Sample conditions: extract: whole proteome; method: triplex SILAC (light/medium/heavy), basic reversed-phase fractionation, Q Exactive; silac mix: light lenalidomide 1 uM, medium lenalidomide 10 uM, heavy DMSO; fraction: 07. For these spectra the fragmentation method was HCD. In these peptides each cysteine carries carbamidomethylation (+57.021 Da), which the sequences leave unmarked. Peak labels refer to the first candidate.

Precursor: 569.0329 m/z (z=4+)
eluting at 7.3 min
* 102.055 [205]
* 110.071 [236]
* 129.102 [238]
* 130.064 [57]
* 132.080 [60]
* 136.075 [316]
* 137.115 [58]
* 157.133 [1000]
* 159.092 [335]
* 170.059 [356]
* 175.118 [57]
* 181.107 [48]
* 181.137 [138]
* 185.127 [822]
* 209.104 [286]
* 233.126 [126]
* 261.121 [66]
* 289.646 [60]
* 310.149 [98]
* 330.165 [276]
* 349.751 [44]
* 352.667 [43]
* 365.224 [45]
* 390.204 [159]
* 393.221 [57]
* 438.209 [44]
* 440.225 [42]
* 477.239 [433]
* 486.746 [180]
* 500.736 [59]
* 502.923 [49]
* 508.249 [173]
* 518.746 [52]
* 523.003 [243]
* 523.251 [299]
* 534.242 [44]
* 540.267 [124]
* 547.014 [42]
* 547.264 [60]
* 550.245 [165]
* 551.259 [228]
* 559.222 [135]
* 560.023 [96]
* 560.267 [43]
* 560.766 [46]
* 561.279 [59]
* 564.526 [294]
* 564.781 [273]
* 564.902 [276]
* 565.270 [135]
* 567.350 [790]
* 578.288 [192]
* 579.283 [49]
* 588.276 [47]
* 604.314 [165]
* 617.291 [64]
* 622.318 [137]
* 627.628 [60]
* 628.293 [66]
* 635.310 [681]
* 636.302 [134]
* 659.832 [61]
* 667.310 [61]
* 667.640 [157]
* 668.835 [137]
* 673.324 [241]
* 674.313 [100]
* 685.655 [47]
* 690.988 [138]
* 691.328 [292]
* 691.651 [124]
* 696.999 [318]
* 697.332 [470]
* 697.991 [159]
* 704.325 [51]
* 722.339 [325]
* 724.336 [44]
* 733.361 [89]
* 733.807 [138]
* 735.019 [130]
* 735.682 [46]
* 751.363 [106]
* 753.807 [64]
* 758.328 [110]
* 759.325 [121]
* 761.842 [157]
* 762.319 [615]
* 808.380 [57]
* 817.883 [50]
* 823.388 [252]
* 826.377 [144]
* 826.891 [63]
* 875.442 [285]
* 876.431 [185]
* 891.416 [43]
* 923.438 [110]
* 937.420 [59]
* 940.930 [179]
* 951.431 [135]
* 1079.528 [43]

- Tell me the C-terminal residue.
  R (arginine).

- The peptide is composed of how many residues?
  Peptide length = 21 residues.

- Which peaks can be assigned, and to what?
  m/z 175.118: y1 +R
m/z 390.204: y3 +NT
m/z 477.239: y4 +S
m/z 578.288: y5 +T
m/z 289.646: y5 2+
m/z 635.310: y6 +G
m/z 722.339: y7 +S
m/z 823.388: y8 +T
m/z 951.431: y9 +Q
m/z 1079.528: y10 +K
m/z 540.267: y10 2+
m/z 604.314: y11 2+ +K
m/z 668.835: y12 2+ +E
m/z 733.361: y13 2+ +E
m/z 508.249: y14 3+ +G
m/z 826.377: y15 2+ +E
m/z 551.259: y15 3+
m/z 940.930: y17 2+ +TQ
m/z 627.628: y17 3+
m/z 673.324: y18 3+ +H
m/z 696.999: y19 3+ +A
m/z 185.127: b2 +AL
m/z 393.221: b4 +AH
m/z 622.318: b6 +TQ
m/z 751.363: b7 +E
m/z 808.380: b8 +G
m/z 937.420: b9 +E
m/z 560.267: y5-H2O
m/z 617.291: y6-H2O
m/z 704.325: y7-H2O
m/z 352.667: y7-H2O 2+
m/z 659.832: y12-H2O 2+
m/z 817.883: y15-NH3 2+
m/z 157.133: a2
m/z 365.224: a4
m/z 564.526: parent-H2O 4+
m/z 564.781: parent-NH3 4+
m/z 310.149: int. AHT
m/z 438.209: int. AHTQ
m/z 102.055: E immonium
m/z 110.071: H immonium
m/z 697.332: y19 3+ isotope

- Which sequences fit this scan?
  #1 ALAHTQEGEEKKQTSGTSNTR, 0.99

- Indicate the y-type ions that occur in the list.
  y1, y3, y4, y5, y6, y7, y8, y9, y10, y11, y12, y13, y14, y15, y17, y18 and y19.

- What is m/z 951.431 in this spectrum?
  That peak, m/z 951.431, is y9: the last 9 residues (QTSGTSNTR), charge 1+.

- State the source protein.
  Protein SCAF11 (SCAF11, Q99590), residues 288 to 308.